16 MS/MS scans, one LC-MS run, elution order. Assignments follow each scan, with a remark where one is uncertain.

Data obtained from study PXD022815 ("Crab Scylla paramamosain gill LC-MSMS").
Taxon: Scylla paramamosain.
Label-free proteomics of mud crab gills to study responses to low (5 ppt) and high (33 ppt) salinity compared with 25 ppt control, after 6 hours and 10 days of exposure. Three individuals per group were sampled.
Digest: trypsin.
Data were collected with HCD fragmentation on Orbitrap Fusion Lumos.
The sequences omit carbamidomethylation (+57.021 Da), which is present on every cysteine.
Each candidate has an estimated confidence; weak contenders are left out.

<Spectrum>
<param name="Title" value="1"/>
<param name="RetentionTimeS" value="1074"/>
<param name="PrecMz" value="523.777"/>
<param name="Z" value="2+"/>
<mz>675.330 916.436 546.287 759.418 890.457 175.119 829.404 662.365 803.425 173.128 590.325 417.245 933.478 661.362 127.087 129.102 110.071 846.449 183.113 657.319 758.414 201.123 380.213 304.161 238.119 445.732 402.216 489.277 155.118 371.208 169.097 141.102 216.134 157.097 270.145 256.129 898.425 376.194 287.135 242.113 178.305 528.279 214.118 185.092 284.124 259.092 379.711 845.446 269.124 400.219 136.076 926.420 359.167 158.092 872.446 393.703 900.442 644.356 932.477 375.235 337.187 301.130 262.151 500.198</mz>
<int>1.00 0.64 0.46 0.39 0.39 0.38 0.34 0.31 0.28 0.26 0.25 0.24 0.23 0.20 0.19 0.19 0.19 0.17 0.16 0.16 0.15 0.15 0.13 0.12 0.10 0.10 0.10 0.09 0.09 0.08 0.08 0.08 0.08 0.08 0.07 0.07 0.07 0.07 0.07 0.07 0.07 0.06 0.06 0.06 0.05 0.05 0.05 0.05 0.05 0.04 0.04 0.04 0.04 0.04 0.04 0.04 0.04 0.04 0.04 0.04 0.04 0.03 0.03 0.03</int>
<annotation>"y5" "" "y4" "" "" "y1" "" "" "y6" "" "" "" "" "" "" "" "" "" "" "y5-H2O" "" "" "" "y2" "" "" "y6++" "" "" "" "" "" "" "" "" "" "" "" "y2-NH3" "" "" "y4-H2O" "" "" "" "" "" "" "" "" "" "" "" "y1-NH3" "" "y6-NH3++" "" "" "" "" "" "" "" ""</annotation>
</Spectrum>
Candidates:
* LEKELEER picked at isotope +1, moderate, 75%
* LEEKEELR picked at isotope +1, very weak, 10%
* LEKEEELR picked at isotope +1, very weak, 5%

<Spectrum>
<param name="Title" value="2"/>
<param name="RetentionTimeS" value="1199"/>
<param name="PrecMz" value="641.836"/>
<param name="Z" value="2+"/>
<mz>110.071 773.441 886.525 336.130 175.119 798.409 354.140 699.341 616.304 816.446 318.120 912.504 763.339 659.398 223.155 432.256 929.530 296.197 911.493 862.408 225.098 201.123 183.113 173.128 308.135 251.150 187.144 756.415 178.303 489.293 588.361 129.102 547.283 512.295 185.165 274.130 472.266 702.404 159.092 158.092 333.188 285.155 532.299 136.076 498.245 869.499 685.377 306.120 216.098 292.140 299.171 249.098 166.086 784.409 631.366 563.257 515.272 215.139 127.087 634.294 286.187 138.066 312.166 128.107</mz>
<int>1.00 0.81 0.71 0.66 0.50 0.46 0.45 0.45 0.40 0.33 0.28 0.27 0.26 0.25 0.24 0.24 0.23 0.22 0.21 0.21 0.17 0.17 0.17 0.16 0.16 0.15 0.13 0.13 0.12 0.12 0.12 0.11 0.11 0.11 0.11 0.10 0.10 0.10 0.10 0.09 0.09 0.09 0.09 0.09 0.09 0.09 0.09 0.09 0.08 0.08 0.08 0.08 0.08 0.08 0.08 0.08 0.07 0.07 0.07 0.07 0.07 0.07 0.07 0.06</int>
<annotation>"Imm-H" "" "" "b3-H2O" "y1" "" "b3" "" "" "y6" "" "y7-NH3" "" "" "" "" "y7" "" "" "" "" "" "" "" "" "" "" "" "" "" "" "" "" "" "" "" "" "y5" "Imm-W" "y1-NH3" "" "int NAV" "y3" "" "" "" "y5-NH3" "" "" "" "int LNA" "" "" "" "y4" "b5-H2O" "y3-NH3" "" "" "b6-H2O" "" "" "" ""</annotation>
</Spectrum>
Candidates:
* ESHLNAVWK[Carbamyl]R, moderate, 75%

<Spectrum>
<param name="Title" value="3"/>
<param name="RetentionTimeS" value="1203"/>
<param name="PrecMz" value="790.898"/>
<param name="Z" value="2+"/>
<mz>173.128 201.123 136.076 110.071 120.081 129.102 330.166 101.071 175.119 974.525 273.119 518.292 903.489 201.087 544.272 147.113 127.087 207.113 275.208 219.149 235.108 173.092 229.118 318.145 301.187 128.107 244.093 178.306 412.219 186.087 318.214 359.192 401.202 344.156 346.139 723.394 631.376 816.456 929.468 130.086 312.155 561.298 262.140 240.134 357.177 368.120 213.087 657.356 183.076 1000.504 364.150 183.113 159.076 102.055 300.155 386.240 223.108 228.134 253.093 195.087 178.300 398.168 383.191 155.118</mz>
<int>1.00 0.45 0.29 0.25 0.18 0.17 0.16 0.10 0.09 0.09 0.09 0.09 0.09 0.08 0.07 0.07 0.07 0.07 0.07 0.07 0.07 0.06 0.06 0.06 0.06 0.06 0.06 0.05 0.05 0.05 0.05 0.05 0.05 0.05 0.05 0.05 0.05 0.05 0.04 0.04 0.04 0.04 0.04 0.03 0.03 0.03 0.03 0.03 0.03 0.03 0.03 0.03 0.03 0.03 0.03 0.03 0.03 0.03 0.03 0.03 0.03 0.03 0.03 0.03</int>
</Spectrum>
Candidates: no reliable match

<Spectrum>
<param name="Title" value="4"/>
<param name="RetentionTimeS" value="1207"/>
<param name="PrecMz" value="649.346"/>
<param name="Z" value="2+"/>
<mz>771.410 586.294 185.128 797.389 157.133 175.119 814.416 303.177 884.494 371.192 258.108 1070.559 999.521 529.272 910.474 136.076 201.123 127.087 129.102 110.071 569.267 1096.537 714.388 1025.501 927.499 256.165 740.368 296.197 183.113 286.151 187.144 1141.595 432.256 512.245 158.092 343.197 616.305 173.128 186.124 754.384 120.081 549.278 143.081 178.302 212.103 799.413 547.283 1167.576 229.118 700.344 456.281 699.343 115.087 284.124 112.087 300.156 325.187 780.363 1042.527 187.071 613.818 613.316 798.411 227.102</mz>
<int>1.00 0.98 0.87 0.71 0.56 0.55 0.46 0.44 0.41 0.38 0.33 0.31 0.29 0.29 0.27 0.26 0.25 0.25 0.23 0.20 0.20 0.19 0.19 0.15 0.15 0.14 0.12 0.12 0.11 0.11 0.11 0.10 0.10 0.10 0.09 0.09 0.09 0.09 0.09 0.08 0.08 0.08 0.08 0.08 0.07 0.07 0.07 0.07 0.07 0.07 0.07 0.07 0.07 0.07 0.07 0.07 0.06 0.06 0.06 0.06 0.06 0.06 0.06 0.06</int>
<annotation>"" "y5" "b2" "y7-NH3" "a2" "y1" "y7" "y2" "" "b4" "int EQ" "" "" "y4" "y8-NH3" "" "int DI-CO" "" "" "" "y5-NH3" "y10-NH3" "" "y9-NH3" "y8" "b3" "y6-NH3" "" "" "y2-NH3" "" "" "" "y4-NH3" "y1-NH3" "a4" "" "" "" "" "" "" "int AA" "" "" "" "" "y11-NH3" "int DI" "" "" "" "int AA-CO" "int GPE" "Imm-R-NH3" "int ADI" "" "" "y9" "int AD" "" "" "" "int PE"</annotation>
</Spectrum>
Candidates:
* LAADIGK[Carbamyl]GPEQR, moderate, 70%

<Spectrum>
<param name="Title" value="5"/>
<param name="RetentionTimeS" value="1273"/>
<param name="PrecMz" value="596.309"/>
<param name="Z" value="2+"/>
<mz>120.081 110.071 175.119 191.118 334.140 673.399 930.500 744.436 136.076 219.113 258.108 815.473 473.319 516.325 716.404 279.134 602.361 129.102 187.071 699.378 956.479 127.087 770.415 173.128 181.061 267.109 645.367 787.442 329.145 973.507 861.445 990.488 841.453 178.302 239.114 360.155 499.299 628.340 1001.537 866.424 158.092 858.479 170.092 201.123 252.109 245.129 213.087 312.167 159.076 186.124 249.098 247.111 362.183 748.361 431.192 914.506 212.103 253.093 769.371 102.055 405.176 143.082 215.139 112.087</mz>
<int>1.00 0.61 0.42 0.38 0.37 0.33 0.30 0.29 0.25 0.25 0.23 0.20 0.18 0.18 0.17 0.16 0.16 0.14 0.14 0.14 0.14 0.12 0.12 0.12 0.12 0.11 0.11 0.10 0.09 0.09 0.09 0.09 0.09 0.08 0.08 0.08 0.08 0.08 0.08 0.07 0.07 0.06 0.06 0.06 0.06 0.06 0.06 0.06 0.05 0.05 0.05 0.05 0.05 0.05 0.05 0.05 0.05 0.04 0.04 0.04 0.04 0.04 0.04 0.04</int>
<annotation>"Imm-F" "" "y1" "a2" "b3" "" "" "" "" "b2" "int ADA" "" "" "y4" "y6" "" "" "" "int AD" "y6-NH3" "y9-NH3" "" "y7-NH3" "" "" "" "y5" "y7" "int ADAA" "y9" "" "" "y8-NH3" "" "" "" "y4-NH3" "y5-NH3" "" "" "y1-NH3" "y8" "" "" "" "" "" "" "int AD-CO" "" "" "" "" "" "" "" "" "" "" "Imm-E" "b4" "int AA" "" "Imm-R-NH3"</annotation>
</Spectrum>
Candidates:
* FADAAAEGIK[Carbamyl]R, moderate, 70%

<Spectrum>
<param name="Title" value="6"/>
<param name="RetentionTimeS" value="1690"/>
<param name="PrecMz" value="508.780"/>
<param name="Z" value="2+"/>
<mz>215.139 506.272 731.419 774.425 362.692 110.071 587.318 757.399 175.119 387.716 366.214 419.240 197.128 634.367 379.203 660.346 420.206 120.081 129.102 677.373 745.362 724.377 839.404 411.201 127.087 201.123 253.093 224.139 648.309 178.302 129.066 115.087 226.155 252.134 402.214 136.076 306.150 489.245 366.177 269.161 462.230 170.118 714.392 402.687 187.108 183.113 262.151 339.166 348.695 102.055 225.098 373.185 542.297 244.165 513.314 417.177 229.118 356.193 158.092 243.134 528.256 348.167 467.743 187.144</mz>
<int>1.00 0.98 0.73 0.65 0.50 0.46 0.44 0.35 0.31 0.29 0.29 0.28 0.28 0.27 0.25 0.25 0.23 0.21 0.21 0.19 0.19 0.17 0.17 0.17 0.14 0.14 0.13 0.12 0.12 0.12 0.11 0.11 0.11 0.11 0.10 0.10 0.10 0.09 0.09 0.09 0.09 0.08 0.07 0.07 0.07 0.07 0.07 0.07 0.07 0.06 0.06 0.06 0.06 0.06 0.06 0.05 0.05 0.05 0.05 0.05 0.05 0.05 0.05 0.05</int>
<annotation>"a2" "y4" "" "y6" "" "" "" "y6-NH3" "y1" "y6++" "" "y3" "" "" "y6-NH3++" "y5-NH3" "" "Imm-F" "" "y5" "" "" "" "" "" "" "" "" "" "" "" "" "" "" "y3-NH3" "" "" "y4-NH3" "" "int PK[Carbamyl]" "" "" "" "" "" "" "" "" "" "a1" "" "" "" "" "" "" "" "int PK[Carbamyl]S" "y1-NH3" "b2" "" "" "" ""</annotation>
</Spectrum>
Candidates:
* EIPK[Carbamyl]SPFR, strong, 90%

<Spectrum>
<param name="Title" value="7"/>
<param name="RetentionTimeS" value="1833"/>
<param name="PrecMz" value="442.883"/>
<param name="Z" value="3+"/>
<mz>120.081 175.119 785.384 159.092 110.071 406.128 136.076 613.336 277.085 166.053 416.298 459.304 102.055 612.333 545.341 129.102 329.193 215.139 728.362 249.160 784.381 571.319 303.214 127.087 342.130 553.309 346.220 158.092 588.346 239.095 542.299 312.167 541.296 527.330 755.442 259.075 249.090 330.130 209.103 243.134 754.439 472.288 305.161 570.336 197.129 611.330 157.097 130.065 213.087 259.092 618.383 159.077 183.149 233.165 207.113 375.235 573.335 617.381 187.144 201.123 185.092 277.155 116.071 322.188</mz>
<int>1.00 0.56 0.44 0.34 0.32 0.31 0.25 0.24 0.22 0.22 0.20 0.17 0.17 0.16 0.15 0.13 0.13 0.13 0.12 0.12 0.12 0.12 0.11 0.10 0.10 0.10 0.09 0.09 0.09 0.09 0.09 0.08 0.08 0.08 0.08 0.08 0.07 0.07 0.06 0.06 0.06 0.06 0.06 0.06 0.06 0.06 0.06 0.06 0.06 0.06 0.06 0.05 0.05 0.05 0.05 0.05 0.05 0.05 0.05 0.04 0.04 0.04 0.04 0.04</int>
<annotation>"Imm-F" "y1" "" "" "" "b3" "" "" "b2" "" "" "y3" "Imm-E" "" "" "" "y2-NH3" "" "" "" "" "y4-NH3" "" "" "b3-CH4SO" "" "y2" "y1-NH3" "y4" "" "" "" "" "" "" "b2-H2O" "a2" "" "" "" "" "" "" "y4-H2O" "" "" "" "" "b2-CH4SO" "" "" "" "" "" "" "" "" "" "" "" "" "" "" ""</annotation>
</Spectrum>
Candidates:
* M[Oxidation]EEVSFEIK[Carbamyl]R, strong, 90%

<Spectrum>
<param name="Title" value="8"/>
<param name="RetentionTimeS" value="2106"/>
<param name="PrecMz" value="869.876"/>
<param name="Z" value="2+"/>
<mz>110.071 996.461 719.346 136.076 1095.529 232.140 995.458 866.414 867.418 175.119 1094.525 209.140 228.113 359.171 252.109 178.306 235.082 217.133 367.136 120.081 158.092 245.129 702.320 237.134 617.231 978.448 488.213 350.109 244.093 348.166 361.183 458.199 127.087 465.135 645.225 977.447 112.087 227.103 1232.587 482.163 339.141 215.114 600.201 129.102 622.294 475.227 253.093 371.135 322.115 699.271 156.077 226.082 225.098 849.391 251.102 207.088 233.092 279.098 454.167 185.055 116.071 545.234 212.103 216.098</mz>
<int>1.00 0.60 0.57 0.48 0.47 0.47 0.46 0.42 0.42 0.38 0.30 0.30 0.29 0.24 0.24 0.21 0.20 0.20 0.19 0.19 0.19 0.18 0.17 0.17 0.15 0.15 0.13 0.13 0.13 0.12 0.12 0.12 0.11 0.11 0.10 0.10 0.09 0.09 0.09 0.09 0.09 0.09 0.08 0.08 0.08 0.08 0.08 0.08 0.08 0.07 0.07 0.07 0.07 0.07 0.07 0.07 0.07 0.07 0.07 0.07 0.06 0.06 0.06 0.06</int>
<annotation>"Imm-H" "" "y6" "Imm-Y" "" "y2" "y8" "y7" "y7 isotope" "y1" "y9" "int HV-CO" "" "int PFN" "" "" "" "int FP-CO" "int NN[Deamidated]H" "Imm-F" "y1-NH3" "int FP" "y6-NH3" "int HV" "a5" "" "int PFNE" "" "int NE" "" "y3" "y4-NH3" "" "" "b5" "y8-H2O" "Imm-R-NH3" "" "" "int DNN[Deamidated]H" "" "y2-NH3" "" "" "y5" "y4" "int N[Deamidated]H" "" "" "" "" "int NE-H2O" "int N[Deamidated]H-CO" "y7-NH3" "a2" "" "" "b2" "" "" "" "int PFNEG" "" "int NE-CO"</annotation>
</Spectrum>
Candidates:
* YDNN[Deamidated]HVEFPFNEGR, weak, 50%
* YDN[Deamidated]NHVEFPFNEGR, weak, 50%
The site of the modification is ambiguous.

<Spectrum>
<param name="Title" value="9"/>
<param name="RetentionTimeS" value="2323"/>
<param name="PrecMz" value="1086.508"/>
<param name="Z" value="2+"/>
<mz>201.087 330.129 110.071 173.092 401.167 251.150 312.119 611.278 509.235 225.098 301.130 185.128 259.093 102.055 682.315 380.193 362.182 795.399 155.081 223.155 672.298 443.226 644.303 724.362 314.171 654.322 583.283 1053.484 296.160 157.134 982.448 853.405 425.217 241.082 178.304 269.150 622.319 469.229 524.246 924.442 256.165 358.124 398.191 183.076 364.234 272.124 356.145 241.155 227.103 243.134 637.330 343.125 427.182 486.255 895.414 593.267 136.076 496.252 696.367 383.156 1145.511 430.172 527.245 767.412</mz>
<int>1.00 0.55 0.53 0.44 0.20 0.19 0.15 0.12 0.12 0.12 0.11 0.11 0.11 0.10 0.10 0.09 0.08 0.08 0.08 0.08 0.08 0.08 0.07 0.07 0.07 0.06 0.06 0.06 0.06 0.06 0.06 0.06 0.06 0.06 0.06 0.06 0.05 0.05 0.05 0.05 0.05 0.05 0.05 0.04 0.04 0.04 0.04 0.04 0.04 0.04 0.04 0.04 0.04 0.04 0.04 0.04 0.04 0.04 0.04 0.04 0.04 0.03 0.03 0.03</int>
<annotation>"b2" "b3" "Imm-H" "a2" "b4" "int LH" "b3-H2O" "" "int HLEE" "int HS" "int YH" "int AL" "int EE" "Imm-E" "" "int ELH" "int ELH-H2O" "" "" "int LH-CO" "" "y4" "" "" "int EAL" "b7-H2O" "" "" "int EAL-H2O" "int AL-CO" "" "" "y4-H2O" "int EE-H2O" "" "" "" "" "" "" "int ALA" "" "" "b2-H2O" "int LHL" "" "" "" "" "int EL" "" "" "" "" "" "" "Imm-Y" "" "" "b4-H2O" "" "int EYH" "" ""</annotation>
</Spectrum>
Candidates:
* AEEALASGSELHLEEYHSSL, very weak, 30%

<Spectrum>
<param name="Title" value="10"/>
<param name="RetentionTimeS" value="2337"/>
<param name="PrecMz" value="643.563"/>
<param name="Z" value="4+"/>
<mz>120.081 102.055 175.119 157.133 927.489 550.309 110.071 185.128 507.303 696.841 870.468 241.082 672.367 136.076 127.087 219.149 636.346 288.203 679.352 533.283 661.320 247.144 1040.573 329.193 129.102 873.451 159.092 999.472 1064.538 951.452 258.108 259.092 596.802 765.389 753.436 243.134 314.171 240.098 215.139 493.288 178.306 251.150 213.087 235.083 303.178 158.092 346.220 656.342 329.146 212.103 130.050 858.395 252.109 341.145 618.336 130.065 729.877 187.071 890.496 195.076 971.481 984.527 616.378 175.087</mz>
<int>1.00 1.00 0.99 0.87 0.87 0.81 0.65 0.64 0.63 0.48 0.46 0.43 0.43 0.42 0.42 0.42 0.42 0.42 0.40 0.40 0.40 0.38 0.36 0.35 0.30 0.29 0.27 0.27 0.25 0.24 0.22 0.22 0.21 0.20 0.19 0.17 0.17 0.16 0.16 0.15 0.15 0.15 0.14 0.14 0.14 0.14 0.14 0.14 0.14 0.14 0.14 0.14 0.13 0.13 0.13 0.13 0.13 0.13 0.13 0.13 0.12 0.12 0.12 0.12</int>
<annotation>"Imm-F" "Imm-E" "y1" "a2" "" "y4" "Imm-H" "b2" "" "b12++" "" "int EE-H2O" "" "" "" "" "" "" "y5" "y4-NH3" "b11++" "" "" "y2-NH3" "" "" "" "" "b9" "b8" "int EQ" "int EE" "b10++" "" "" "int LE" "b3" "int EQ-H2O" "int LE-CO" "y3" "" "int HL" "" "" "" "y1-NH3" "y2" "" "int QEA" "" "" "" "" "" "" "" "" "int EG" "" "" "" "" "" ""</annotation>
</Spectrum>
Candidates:
* ALEQEKDHLQEALEEEEGFK[Carbamyl]R, strong, 90%

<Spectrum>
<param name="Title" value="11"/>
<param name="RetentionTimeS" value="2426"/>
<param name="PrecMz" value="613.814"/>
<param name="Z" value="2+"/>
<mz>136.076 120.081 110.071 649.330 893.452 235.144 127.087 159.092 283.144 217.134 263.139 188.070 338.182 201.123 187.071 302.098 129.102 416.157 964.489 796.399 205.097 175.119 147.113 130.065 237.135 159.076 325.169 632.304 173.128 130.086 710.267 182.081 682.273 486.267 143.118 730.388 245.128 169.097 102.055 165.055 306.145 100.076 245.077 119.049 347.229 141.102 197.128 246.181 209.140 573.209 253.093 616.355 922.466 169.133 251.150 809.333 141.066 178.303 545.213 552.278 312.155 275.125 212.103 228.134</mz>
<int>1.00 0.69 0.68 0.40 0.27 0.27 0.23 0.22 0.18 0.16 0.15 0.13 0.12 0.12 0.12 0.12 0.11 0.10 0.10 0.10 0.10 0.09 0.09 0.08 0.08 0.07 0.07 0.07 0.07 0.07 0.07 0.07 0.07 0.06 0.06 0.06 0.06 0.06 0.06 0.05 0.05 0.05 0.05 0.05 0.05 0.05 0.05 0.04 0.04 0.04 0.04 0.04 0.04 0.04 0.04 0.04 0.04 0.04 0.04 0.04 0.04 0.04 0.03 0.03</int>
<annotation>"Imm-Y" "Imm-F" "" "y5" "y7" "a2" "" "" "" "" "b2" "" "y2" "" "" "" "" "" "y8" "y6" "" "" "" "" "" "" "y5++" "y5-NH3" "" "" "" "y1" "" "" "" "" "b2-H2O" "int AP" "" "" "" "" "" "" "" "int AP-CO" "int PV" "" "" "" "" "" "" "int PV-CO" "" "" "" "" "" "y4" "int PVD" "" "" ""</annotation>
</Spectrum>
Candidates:
* VYAPFPVDRY, very strong, 99%

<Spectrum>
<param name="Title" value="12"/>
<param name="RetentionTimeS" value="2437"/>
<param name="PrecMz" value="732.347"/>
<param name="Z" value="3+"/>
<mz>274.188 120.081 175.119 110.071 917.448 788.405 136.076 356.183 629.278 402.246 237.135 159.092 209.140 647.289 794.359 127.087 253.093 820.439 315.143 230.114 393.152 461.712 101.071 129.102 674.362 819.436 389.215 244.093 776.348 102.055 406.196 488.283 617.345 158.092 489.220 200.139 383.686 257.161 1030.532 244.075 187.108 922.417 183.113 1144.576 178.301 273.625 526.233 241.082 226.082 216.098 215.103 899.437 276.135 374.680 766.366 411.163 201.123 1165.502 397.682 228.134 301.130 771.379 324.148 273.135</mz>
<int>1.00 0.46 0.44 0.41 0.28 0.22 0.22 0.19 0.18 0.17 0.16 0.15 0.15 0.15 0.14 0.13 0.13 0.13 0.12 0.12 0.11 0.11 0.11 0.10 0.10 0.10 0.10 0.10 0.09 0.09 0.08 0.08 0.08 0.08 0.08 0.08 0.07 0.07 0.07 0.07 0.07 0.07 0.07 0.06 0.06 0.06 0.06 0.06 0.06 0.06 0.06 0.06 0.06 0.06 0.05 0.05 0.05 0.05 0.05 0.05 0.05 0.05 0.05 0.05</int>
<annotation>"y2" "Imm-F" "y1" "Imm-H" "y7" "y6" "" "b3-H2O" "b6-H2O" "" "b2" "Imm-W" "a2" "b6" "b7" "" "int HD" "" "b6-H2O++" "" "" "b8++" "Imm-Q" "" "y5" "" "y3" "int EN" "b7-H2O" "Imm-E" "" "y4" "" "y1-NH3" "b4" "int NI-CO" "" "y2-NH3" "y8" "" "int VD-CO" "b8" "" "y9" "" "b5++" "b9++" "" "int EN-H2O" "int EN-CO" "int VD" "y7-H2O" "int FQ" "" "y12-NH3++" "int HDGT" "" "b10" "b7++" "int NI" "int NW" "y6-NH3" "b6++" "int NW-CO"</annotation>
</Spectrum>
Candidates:
* HVHDGTFQENIENWVDVR, very strong, 99%

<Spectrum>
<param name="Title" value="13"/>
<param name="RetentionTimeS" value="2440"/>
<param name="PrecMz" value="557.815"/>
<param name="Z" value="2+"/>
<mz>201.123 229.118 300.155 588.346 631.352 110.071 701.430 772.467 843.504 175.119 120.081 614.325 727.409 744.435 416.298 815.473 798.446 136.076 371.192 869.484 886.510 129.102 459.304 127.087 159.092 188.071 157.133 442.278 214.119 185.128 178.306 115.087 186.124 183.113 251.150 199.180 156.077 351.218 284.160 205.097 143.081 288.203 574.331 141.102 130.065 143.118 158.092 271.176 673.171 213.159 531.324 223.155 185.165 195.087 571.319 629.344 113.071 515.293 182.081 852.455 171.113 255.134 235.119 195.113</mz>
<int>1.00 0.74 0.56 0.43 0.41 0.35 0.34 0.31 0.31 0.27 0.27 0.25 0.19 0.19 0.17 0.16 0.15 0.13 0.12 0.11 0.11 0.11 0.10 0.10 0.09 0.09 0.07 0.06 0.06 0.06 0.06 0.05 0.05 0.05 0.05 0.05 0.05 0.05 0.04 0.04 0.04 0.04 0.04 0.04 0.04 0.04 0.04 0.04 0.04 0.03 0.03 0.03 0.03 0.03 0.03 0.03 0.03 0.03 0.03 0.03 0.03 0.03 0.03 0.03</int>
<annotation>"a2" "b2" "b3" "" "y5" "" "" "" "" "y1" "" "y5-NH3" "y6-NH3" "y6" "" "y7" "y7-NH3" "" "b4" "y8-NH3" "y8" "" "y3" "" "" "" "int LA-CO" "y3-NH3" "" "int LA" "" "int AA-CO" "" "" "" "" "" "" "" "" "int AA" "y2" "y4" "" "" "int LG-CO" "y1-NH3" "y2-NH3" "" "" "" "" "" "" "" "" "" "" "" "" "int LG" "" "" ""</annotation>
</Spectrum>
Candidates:
* DLAALGDK[Carbamyl]IR, strong, 90%

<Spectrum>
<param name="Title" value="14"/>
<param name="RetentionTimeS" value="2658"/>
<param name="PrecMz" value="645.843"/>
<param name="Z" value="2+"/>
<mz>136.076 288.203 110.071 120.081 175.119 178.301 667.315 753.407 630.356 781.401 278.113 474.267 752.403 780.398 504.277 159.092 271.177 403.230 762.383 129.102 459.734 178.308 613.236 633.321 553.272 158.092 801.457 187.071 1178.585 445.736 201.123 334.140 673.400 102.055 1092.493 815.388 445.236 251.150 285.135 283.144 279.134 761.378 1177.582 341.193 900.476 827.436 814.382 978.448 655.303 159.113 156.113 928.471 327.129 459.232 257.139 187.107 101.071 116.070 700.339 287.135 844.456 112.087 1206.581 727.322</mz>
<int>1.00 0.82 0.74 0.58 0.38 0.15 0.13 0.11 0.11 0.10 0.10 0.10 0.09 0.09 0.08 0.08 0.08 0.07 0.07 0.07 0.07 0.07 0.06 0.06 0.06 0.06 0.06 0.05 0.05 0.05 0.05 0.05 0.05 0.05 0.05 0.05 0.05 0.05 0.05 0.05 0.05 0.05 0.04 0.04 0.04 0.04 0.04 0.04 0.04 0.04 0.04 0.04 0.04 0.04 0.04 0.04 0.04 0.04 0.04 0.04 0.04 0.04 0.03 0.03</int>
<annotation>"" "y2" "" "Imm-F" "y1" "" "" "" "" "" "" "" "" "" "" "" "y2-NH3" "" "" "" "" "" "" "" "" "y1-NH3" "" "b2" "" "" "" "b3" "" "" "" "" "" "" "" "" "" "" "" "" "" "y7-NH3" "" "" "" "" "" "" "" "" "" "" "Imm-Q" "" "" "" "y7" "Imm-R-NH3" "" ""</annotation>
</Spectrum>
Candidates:
* DAFLQAADK[Carbamyl]LR, very weak, 30%

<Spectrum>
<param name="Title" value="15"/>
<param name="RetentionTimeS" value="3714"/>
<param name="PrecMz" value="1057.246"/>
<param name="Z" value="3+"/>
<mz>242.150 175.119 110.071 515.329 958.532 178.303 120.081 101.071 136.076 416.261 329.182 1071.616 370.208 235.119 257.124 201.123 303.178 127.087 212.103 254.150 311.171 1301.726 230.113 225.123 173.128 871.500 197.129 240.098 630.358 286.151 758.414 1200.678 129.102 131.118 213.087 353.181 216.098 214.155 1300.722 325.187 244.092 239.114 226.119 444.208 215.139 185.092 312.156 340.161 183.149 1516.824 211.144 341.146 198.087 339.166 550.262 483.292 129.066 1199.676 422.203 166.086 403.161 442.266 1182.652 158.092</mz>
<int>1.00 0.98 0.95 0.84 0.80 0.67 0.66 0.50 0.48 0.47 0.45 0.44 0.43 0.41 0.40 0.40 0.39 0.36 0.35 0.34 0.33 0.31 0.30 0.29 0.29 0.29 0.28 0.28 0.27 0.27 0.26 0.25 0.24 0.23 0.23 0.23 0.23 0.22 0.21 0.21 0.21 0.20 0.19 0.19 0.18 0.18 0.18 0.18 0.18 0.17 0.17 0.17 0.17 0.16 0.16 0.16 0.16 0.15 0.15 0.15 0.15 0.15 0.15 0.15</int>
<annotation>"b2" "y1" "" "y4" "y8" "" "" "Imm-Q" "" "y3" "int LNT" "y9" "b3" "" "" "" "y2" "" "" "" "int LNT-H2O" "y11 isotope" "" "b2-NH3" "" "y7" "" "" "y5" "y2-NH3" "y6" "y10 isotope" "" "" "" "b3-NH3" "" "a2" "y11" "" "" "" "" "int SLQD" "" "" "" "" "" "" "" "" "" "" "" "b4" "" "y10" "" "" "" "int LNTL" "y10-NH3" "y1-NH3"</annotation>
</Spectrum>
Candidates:
* LQQLNTLLASLQQTTSQTQLSLQDVIQR picked at isotope +1, very strong, 98%

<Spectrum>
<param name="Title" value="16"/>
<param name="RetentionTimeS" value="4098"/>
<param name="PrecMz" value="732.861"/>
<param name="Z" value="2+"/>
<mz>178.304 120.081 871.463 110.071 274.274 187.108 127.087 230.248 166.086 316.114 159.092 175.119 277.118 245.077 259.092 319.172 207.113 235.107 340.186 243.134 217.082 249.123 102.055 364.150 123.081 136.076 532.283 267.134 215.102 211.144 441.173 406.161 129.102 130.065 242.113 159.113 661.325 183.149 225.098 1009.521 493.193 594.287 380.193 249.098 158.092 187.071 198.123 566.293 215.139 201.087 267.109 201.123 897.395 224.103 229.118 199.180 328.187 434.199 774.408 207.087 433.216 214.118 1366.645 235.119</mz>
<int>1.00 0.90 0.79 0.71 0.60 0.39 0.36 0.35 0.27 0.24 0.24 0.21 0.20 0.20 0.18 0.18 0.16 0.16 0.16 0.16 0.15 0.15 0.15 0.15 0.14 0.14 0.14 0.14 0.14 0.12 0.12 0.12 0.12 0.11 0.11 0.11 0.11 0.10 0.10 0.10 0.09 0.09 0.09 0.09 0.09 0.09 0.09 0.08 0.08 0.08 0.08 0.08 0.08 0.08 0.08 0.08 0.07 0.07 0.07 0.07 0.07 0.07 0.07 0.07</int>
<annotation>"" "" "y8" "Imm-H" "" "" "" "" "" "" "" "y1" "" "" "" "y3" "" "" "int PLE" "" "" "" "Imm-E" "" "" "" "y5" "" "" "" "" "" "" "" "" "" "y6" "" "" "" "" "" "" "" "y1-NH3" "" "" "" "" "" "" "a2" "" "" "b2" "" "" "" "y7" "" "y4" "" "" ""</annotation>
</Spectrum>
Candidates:
* VENNHPLEVNSGR, very strong, 99%